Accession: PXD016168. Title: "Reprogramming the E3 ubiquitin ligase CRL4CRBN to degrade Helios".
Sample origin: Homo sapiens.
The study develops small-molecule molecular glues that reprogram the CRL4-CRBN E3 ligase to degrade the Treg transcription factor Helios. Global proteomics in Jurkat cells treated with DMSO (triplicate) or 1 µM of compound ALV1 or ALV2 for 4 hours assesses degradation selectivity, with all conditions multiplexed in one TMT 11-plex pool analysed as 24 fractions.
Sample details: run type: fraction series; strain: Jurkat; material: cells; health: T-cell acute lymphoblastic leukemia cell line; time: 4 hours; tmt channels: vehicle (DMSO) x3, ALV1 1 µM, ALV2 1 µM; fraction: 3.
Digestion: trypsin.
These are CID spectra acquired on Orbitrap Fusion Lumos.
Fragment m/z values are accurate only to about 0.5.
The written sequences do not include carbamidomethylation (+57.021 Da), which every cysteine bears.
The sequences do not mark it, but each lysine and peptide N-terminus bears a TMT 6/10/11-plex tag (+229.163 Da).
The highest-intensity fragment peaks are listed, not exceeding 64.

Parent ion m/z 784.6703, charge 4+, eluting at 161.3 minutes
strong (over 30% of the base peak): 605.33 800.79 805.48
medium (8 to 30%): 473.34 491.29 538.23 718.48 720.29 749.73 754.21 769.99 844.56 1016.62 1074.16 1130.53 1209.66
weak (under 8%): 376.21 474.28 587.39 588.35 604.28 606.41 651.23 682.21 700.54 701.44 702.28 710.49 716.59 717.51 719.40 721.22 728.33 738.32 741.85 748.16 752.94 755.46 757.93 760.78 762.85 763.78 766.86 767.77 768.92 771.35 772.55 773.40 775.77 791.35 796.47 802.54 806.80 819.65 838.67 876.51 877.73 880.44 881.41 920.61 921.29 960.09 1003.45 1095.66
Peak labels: 376.21 (y1) | 491.29 (y2) | 605.33 (y3) | 718.48 (y4) | 876.51 (y6) | 769.99 (b13++) | 805.48 (b14++) | 960.09 (b17++) | 1016.62 (b18++) | 1074.16 (b19++) | 1130.53 (b20++) | 1209.66 (b22++) | 588.35 (y3-NH3) | 701.44 (y4-NH3) | 606.41 (y3 iso1) | 702.28 (y4-NH3 iso1)
Ranked matches:
1. GDLQSTLLEGHGTAPPDLDLSAINDK	99%
Modifications: only the fixed ones | Chemical formula: C130[13C]8H225N33[15N]2O47 | Theoretical neutral mass: 3134.6501 Da | Matched intensity: 47% | Source protein: HAUS augmin-like complex subunit 8 (HAUS8, Q9BT25) | Residues: 85-110 | Organism: Homo sapiens | Measured neutral mass: 3134.652 Da